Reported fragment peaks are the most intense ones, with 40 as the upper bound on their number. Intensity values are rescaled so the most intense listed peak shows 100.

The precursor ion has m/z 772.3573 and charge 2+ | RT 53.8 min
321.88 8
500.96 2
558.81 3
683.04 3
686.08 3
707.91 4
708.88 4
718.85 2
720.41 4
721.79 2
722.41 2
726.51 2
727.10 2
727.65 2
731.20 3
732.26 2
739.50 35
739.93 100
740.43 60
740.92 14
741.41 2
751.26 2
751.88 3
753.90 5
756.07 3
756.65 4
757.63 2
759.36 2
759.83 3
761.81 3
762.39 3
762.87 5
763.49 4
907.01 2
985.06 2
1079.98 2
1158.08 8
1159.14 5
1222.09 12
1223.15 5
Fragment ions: none
Peptide candidates: unassigned

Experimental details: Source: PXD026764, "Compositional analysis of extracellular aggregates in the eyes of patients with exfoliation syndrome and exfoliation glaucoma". The sample analysed here came from Homo sapiens. Recorded for this sample: material: lens capsule; fraction: 21% acetonitrile elution step. Digestion protease: trypsin. Instrument: Orbitrap Fusion, CID. The fragment scans are low resolution (about ±0.5 m/z).